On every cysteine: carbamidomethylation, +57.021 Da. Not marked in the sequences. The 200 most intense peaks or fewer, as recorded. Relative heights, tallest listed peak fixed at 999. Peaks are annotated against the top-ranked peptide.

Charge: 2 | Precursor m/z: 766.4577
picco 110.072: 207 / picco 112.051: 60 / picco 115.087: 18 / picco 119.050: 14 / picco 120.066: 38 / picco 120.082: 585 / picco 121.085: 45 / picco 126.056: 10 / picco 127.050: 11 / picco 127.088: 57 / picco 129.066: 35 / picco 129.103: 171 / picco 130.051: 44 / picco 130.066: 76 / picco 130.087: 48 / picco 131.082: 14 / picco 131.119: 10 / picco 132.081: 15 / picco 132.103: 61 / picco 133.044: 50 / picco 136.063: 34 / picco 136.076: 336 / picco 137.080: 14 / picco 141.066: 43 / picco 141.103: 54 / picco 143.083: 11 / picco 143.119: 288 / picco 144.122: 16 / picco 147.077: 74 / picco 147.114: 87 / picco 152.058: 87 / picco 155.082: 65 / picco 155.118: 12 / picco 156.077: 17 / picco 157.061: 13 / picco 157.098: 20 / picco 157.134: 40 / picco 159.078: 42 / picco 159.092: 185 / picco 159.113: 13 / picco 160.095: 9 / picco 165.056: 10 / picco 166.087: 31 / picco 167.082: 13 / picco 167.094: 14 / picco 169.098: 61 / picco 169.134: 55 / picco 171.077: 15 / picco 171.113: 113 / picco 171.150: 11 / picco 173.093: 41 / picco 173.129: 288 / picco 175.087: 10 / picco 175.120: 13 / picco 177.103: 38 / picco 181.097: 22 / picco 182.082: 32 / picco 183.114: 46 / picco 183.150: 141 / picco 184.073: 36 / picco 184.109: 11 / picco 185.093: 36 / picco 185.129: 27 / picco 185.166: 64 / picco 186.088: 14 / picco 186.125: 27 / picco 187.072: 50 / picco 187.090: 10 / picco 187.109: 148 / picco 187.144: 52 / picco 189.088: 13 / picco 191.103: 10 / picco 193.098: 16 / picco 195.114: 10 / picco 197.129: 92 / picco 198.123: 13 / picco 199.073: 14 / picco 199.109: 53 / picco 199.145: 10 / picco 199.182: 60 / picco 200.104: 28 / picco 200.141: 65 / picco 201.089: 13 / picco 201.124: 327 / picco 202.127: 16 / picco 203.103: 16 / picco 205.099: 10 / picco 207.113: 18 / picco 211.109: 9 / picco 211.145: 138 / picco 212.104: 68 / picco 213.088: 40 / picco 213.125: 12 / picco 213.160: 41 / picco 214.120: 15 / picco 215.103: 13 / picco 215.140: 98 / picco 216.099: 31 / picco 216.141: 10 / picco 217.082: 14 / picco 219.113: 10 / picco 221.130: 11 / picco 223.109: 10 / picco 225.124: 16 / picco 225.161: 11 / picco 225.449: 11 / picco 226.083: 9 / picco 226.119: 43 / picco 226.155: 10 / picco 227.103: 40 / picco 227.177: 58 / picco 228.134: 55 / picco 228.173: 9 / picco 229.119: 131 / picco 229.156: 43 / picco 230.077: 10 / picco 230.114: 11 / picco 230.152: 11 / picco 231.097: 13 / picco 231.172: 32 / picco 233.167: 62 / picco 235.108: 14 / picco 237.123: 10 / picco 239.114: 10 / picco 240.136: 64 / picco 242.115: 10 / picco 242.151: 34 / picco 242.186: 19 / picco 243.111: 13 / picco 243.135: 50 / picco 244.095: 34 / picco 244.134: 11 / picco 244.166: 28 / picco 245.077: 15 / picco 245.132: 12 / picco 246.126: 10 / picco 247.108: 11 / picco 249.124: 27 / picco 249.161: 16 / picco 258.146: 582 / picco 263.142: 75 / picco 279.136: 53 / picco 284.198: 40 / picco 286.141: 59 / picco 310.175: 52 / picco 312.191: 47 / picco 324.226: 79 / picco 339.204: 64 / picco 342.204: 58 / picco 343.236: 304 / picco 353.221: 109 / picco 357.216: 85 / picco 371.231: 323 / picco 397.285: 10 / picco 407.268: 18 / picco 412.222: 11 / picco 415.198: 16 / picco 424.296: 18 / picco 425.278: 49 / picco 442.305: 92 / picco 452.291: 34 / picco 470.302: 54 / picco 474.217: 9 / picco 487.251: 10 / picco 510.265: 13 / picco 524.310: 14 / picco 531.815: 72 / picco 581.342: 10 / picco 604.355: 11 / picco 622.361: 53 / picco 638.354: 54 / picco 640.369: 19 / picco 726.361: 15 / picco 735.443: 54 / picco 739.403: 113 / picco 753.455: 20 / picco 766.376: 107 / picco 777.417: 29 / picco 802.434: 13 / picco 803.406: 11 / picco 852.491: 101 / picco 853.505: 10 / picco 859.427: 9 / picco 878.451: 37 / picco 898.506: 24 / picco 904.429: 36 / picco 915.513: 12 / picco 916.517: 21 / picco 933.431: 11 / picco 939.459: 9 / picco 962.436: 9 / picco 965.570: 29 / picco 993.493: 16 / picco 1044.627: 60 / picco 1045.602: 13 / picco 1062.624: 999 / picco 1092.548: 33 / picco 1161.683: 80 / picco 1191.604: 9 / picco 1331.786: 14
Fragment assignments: y1-H2O = 129.103; y1-NH3 = 130.087; immonium Y = 136.076; immonium Y iso1 = 137.080; y1 = 147.114; a2 = 173.129; b2-H2O = 183.114; b2 = 201.124; b2 iso1 = 202.127; internal-TGG = 216.099; a3 = 230.152; b3-H2O = 240.136; b3 = 258.146; internal-LGL = 284.198; y2 = 310.175; a4 = 343.236; b4-H2O = 353.221; b4 = 371.231; internal-PLLT = 425.278; a5 = 442.305; b5-H2O = 452.291; b5 = 470.302; y4 = 524.310; y10++ = 531.815; y6 = 638.354; y7 = 739.403; y8 = 852.491; y9 = 965.570; y10-NH3 = 1045.602; y10 = 1062.624; y11 = 1161.683
Top candidate: SLGLVPLLTGGTLYK, 99%
Mods: none
Chemical formula: C72H122N16O20
Calculated monoisotopic mass: 1530.9021 Da
Explained intensity: 41%
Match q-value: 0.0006
From protein: SEC24 homolog D, COPII coat complex component (Sec24d, Q6NXL1)
Organism: Mus musculus
Precursor neutral mass: 1530.901 Da
Specificity: one end was not made by the enzyme
Order not shown by the fragments: S1-L2, T12-L13

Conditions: The sample was taken from Mus musculus. Experimental condition: strain: NOD; material: pancreatic islets. Proteins were proteolysed with trypsin. Instrument: timsTOF. Peaks come from MaxQuant's processed lists, in which most multiply charged fragments are given as 1+.